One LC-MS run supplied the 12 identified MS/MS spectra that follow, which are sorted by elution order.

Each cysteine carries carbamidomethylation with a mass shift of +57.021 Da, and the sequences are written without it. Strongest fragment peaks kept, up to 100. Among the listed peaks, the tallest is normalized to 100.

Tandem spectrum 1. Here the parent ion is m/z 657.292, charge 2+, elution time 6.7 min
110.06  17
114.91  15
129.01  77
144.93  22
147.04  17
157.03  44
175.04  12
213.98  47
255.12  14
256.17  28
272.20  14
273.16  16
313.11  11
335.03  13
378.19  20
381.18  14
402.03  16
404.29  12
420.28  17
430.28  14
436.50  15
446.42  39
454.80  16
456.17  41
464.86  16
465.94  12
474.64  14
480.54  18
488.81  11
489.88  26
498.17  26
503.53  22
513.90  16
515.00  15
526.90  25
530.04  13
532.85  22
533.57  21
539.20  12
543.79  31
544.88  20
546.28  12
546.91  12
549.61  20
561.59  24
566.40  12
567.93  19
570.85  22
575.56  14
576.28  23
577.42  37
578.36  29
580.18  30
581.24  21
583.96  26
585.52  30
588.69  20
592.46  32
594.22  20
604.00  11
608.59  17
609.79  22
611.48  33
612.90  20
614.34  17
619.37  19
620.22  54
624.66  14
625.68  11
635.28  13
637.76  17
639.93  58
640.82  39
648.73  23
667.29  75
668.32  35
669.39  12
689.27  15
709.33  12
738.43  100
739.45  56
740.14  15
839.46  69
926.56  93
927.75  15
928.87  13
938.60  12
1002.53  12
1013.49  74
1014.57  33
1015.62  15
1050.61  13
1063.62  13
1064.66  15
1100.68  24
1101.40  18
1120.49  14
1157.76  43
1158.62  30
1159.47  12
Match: GVGSSSTASCSSAR - confident, 99%
Modifications: only the fixed ones; Theoretical neutral mass: 1312.5677 Da
Interpreted peaks: 129.01 (a(2)) | 157.03 (b(2)) | 175.04 (y(1)) | 213.98 (b(3)) | 273.16 (a(4)) | 420.28 (y(4)) | 576.28 (b(7)) | 580.18 (y(5)) | 667.29 (y(6)) | 668.32 (y(6) iso1) | 738.43 (y(7)) | 739.45 (y(7) iso1) | 839.46 (y(8)) | 926.56 (y(9)) | 927.75 (y(9) iso1) | 1013.49 (y(10)) | 1014.57 (y(10) iso1) | 1100.68 (y(11)) | 1157.76 (y(12)) | 1158.62 (y(12) iso1)

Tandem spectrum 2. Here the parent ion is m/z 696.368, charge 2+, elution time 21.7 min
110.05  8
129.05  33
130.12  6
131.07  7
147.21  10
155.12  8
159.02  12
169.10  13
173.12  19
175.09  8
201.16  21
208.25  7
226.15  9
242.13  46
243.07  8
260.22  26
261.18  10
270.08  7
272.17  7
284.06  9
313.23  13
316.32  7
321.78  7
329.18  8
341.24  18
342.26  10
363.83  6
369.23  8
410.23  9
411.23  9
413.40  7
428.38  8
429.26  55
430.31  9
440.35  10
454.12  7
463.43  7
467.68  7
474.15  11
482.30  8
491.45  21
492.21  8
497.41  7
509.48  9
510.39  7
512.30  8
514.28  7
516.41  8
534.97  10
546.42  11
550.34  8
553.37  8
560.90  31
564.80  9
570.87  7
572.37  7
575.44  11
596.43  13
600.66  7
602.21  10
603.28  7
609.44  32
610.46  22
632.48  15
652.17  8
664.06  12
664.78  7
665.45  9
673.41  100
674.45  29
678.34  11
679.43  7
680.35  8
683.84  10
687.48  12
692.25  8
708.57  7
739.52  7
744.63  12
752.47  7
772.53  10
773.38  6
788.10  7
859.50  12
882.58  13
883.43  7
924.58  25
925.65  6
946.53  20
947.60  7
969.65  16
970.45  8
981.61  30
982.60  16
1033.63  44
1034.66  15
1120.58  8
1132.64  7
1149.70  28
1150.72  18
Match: KNPAPDESLAPPR - confident, 99%
Modifications: none; Theoretical neutral mass: 1390.7205 Da
Interpreted peaks: 175.09 (y(1)) | 226.15 (b(2)-NH3) | 272.17 (y(2)) | 369.23 (y(3)) | 440.35 (y(4)) | 491.45 (y(9)++ or b(5)-NH3) | 553.37 (y(5)) | 560.90 (b(11)++) | 575.44 (y(11)++) | 609.44 (b(12)++) | 632.48 (y(12)++) | 687.48 (prec-H2O++) | 981.61 (y(9)) | 982.60 (y(9) iso1) | 1120.58 (b(11)) | 1132.64 (y(11)-NH3) | 1149.70 (y(11)) | 1150.72 (y(11) iso1)

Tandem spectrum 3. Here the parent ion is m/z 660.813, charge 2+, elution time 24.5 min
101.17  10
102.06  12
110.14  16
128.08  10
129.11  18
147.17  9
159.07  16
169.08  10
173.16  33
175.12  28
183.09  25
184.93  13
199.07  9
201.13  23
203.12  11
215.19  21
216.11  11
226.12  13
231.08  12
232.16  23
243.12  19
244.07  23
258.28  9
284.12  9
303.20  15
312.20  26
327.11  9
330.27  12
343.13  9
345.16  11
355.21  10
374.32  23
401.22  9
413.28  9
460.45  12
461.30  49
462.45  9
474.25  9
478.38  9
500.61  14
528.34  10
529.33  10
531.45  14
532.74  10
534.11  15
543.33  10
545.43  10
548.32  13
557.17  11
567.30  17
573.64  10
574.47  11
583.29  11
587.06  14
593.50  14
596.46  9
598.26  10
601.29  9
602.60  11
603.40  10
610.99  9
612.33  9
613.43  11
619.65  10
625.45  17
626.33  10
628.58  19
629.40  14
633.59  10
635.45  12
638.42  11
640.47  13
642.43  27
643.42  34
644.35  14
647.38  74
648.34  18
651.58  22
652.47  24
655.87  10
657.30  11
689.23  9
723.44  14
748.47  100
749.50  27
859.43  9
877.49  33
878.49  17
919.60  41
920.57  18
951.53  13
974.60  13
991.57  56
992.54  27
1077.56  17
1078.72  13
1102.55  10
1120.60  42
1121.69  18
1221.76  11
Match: VTENETWSAAGR - confident, 99%
Modifications: none; Theoretical neutral mass: 1319.6106 Da
Interpreted peaks: 159.07 (imm. W) | 173.16 (a(2)) | 175.12 (y(1)) | 183.09 (b(2)-H2O) | 201.13 (b(2)) | 215.19 (y(2)-NH3) | 232.16 (y(2)) | 303.20 (y(3)) | 312.20 (b(3)-H2O) | 330.27 (b(3)) | 374.32 (y(4)) | 461.30 (y(5)) | 462.45 (y(5) iso1) | 647.38 (y(6)) | 648.34 (y(6) iso1) | 657.30 (b(6)-NH3) | 748.47 (y(7)) | 749.50 (y(7) iso1) | 859.43 (y(8)-H2O) | 877.49 (y(8)) | 878.49 (y(8) iso1) | 991.57 (y(9)) | 992.54 (y(9) iso1) | 1102.55 (y(10)-H2O) | 1120.60 (y(10)) | 1121.69 (y(10) iso1) | 1221.76 (y(11))

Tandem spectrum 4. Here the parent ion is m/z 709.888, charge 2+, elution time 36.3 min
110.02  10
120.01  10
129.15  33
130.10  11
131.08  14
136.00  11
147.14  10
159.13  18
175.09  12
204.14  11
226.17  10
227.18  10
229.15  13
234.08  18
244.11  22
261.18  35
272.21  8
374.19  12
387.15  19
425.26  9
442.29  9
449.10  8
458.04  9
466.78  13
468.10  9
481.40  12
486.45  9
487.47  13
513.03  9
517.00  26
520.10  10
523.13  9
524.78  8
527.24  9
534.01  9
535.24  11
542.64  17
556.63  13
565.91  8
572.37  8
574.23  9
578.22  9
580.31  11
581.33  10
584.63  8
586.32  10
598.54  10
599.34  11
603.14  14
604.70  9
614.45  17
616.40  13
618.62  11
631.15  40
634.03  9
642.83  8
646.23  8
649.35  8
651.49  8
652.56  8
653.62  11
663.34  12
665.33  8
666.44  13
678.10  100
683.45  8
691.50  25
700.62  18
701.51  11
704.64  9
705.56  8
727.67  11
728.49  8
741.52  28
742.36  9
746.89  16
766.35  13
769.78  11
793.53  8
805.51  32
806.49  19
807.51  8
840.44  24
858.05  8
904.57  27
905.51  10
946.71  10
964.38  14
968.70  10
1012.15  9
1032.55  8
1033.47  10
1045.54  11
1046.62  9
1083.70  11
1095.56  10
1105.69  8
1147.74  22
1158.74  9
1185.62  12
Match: SAIDKVNGM[+15.9949]LIGGK - confident, 99%
Modifications: oxidation on M9; Theoretical neutral mass: 1417.7599 Da
Interpreted peaks: 129.15 (y(1)-H2O) | 131.08 (a(2)) | 147.14 (y(1)) | 159.13 (b(2)) | 204.14 (y(2)) | 261.18 (y(3)) | 272.21 (b(3)) | 374.19 (y(4)) | 387.15 (b(4)) | 487.47 (y(5)) | 517.00 (y(10)++) | 614.45 (b(6)) | 616.40 (y(6)-H2O) | 631.15 (y(12)++) | 666.44 (y(13)++) | 691.50 (y(7)) | 805.51 (y(8)) | 806.49 (y(8) iso1) | 904.57 (y(9)) | 905.51 (y(9) iso1) | 1032.55 (y(10)) | 1045.54 (b(10)) | 1046.62 (b(10) iso1) | 1147.74 (y(11)) | 1158.74 (b(11))

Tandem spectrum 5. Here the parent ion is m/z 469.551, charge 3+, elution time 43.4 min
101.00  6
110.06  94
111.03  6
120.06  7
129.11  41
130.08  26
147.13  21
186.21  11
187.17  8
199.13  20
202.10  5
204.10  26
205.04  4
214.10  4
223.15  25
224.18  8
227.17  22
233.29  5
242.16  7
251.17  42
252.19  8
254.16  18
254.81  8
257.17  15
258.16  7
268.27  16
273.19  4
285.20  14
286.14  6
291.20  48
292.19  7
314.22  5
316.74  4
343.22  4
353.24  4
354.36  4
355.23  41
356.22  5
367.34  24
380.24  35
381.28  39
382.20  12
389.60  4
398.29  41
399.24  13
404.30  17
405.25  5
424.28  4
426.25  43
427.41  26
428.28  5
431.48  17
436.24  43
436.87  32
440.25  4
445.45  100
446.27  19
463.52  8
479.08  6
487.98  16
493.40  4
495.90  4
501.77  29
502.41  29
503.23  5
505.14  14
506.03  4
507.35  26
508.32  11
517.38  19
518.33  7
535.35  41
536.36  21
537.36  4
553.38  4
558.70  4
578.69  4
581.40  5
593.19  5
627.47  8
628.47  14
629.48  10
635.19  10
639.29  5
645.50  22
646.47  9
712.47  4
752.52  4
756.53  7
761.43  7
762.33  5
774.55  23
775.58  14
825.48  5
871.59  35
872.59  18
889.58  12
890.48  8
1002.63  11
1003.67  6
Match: KDGESEDISEAAR - fairly confident, 85%; else other - doubtful, 15%
Modifications: none; Theoretical neutral mass: 1405.6321 Da
Interpreted peaks: 227.17 (b(2)-NH3) | 273.19 (a(3)) | 381.28 (y(7)++ or b(7)++) | 445.45 (y(8)++) | 517.38 (b(5)) | 518.33 (b(5) iso1) | 581.40 (b(11)++)

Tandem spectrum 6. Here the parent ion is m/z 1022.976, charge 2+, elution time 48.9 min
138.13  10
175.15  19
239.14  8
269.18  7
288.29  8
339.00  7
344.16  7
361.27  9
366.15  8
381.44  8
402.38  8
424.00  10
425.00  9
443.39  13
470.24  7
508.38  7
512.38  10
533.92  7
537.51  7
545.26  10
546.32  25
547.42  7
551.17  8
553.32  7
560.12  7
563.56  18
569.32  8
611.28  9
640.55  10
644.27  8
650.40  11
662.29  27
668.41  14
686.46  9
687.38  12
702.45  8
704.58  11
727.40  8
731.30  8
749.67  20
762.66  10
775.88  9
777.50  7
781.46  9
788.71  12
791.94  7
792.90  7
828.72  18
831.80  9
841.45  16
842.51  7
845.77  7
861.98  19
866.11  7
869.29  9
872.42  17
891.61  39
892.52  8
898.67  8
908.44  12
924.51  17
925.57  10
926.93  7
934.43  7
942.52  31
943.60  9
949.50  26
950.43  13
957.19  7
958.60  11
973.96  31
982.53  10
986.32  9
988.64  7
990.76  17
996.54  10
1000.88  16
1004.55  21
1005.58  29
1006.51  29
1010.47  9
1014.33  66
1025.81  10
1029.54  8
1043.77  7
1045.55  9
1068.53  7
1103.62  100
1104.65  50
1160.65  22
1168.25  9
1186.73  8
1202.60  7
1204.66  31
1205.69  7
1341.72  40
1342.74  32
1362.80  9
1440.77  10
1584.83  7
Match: SSQSASGVHTPDSAAGPFWR - confident, 99%
Modifications: none; Theoretical neutral mass: 2043.9399 Da
Interpreted peaks: 175.15 (y(1) or b(2)) | 344.16 (y(2)-NH3) | 361.27 (y(2)) | 508.38 (y(3)) | 662.29 (y(5)) | 686.46 (b(8)-H2O) | 687.38 (b(8)-NH3) | 749.67 (y(14)++) | 828.72 (y(16)++) | 841.45 (b(9)) | 842.51 (b(9) iso1) | 891.61 (y(8)) | 892.52 (y(8) iso1) | 924.51 (b(10)-H2O) | 925.57 (b(10)-H2O iso1) | 942.52 (b(10)) | 943.60 (b(10) iso1) | 988.64 (y(9)-H2O) | 1006.51 (y(9)) | 1014.33 (prec-H2O++) | 1103.62 (y(10)) | 1104.65 (y(10) iso1) | 1186.73 (y(11)-H2O) | 1204.66 (y(11)) | 1205.69 (y(11) iso1) | 1341.72 (y(12)) | 1342.74 (y(12) iso1) | 1440.77 (y(13)) | 1584.83 (y(15))

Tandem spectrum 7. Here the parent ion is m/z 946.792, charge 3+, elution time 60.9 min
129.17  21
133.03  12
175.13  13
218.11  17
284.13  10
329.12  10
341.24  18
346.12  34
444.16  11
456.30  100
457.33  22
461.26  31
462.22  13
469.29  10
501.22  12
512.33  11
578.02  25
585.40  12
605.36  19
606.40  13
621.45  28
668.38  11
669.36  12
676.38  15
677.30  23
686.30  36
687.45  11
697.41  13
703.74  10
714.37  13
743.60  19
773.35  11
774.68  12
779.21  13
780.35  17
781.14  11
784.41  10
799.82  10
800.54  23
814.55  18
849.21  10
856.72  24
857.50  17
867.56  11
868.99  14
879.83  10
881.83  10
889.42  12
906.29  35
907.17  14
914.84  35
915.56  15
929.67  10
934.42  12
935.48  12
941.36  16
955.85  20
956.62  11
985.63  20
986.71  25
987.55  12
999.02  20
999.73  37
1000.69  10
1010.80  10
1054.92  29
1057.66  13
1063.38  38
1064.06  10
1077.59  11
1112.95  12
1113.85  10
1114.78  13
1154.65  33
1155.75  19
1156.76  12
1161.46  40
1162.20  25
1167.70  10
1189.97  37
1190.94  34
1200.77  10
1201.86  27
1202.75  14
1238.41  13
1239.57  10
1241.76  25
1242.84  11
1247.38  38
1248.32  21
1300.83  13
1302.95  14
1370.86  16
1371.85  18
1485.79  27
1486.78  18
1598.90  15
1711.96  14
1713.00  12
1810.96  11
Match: CGQDGPVQSVVLLDESPNEKTEPPSR - confident, 99%
Modifications: only the fixed ones; Theoretical neutral mass: 2837.3502 Da
Interpreted peaks: 133.03 (a(1)) | 175.13 (y(1)) | 218.11 (b(2)) | 329.12 (b(3)-NH3) | 341.24 (y(3)-H2O) | 346.12 (b(3)) | 444.16 (b(4)-NH3) | 456.30 (y(4)) | 457.33 (y(4) iso1) | 461.26 (b(4)) | 462.22 (b(4) iso1) | 501.22 (b(5)-NH3) | 578.02 (y(10)++) | 585.40 (y(5)) | 668.38 (y(6)-H2O or b(13)-H2O++) | 669.36 (y(6)-NH3) | 686.30 (y(6)) | 687.45 (y(6) iso1) | 697.41 (b(7)-NH3) | 714.37 (b(7)) | 743.60 (y(13)++) | 774.68 (y(21)+++) | 799.82 (y(14)++ or b(15)++) | 814.55 (y(7)) | 856.72 (y(15)++) | 906.29 (y(16)++) | 955.85 (y(17)++) | 999.02 (y(18)++) | 1057.66 (y(9)) | 1063.38 (y(19)++) | 1112.95 (y(20)++) | 1154.65 (y(10)) | 1155.75 (y(10) iso1) | 1161.46 (y(21)++) | 1189.97 (y(22)++) | 1241.76 (y(11)) | 1242.84 (y(11) iso1) | 1247.38 (y(23)++) | 1370.86 (y(12)) | 1485.79 (y(13)) | 1486.78 (y(13) iso1) | 1598.90 (y(14)) | 1711.96 (y(15)) | 1713.00 (y(15) iso1) | 1810.96 (y(16))

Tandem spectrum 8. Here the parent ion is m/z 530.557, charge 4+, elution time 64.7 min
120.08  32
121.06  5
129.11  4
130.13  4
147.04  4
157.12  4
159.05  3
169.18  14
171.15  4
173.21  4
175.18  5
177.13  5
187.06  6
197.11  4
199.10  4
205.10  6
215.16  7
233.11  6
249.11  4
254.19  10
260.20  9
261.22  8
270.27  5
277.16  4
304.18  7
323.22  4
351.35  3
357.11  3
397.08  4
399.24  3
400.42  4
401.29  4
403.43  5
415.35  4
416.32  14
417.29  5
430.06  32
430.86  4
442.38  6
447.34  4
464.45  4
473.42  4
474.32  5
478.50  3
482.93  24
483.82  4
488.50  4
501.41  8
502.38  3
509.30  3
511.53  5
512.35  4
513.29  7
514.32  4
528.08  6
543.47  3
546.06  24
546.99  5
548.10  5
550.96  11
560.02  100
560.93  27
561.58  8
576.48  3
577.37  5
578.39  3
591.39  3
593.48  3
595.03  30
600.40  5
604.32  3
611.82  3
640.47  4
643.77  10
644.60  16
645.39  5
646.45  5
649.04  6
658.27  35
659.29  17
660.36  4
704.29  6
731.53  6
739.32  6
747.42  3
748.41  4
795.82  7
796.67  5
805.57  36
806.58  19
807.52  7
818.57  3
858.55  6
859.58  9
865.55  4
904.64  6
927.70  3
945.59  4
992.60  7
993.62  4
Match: RPPPGAKPYPGPVFEIGVLK - confident, 99%
Modifications: none; Theoretical neutral mass: 2118.1990 Da
Interpreted peaks: 120.08 (imm. F) | 147.04 (y(1)) | 254.19 (b(2)) | 260.20 (y(2)) | 323.22 (a(3)) | 416.32 (y(4)) | 417.29 (y(4) iso1) | 482.93 (b(9)++) | 501.41 (y(9)++) | 550.96 (b(11)-H2O++) | 560.02 (b(11)++) | 640.47 (y(6)-H2O) | 658.27 (b(13)++ or y(6)) | 805.57 (y(7)) | 806.58 (y(7) iso1) | 904.64 (y(8))

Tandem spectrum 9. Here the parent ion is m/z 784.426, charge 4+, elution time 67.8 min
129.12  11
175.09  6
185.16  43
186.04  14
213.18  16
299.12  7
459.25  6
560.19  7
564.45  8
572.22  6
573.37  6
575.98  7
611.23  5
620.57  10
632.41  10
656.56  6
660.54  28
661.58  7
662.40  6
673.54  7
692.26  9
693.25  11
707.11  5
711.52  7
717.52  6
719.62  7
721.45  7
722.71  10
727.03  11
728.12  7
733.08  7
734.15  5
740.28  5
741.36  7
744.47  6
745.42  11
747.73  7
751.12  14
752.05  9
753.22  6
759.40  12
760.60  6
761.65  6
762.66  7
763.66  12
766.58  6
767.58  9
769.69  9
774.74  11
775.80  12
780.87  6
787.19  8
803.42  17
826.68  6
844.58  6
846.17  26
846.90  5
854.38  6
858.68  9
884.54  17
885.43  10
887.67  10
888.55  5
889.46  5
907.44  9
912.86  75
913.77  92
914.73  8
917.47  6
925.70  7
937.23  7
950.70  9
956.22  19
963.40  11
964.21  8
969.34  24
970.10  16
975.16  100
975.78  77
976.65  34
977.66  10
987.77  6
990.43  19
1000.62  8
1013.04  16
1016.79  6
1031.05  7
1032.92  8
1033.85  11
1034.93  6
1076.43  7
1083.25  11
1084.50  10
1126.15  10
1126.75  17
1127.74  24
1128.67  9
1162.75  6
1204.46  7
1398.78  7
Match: VLGQSDGAGVSVLKPSTQATTHLQVPSSLTR - confident, 99%
Modifications: none; Theoretical neutral mass: 3133.6731 Da
Interpreted peaks: 175.09 (y(1)) | 185.16 (a(2)) | 213.18 (b(2)) | 656.56 (b(14)++) | 660.54 (y(6)) | 661.58 (y(6) iso1) | 759.40 (y(7)) | 803.42 (y(23)+++) | 846.17 (y(25)+++) | 884.54 (b(10)) | 885.43 (b(10) iso1) | 887.67 (y(8)) | 888.55 (y(8) iso1) | 912.86 (y(17)++) | 956.22 (y(28)+++) | 975.16 (y(29)+++) | 1000.62 (y(9)) | 1032.92 (y(19)++) | 1126.15 (y(21)++) | 1204.46 (y(23)++)

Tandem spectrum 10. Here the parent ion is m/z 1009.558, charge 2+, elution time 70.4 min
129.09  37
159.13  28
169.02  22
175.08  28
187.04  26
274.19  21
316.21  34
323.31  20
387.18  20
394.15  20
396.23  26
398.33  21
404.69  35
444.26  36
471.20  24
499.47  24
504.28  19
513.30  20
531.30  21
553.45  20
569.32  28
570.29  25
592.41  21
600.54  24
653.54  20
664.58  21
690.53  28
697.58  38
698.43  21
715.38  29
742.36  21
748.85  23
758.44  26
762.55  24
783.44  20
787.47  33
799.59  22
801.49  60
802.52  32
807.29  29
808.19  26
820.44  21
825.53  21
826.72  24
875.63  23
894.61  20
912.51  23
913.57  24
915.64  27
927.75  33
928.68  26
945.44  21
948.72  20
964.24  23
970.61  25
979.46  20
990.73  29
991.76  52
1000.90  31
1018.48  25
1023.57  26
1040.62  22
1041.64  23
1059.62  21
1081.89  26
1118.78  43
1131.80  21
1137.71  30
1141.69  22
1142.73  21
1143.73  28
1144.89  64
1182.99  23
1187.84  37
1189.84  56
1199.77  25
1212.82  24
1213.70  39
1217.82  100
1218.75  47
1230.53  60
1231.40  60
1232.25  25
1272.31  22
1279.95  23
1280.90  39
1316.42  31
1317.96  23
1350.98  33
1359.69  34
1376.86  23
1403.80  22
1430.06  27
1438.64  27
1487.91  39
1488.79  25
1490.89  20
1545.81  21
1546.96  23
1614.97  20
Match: GRPIPFGPPAAGVPLSVEEK - fairly confident, 90%
Modifications: none; Theoretical neutral mass: 2017.0997 Da
Interpreted peaks: 129.09 (y(1)-H2O) | 504.28 (y(4) or b(5)-NH3) | 697.58 (a(7)) | 801.49 (y(7)) | 802.52 (y(7) iso1) | 990.73 (b(10)) | 1000.90 (prec-H2O++) | 1118.78 (b(12)) | 1199.77 (b(13)-H2O) | 1217.82 (b(13)) | 1218.75 (b(13) iso1) | 1350.98 (y(14))

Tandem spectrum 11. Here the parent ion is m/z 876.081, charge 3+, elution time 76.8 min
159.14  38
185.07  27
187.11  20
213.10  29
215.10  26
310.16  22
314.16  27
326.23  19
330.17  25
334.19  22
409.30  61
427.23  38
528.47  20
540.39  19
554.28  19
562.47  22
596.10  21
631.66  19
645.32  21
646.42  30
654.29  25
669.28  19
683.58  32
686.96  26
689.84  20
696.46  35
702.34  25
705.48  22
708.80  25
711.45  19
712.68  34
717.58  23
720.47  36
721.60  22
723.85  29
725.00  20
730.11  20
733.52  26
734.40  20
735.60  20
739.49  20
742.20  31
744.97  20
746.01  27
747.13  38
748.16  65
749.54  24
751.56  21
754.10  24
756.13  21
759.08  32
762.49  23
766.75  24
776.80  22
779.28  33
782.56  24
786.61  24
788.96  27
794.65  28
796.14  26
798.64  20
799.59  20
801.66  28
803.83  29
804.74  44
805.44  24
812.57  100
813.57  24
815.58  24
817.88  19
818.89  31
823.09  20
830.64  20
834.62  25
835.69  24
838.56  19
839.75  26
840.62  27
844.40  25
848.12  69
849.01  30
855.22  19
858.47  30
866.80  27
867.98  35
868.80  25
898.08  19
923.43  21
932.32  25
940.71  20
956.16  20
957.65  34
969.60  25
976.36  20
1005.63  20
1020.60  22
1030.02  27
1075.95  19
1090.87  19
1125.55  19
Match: ALWESQQHQEQEEAVSTPDLTLS - fairly confident, 90%
Modifications: none; Theoretical neutral mass: 2625.2195 Da
Interpreted peaks: 159.14 (imm. W) | 185.07 (b(2)) | 645.32 (y(6)) | 683.58 (b(11)++) | 748.16 (b(12)++) | 812.57 (b(13)++) | 848.12 (b(14)++) | 1020.60 (y(18)++)

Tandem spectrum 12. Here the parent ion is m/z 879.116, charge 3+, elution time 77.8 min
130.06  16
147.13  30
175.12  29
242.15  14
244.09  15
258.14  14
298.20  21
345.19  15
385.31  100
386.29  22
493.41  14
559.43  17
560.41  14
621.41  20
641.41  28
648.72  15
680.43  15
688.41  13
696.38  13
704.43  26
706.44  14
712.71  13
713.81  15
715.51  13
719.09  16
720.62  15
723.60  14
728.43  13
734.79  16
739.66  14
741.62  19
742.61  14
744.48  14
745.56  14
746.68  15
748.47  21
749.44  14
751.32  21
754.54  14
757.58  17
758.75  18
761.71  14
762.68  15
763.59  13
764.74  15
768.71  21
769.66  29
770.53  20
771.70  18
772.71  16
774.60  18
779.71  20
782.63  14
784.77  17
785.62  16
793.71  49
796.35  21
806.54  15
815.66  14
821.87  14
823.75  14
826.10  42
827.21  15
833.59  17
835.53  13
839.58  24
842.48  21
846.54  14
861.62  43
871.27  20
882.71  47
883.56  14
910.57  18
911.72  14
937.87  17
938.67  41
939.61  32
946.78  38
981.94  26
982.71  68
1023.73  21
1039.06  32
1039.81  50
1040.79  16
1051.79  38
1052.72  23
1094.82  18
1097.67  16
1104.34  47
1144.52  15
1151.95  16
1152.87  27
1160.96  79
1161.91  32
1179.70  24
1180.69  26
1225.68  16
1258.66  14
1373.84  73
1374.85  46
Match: DSLNENAQLLLQAKDELVAEHER - confident, 99%
Modifications: none; Theoretical neutral mass: 2634.3249 Da
Interpreted peaks: 175.12 (y(1) or a(2)) | 298.20 (b(3)-H2O) | 559.43 (b(5)) | 641.41 (y(5)) | 744.48 (b(7)) | 769.66 (y(13)++) | 826.10 (y(14)++) | 882.71 (y(15)++) | 946.78 (y(16)++) | 982.71 (y(8)) | 1039.06 (y(18)++) | 1097.67 (y(9)) | 1160.96 (y(20)++) | 1225.68 (y(10))

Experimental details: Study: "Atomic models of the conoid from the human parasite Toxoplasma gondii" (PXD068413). The analysed material came from Toxoplasma gondii. The digestion used trypsin. Spectra from Orbitrap Eclipse. Low-resolution MS/MS; allow 0.5 m/z on fragment masses.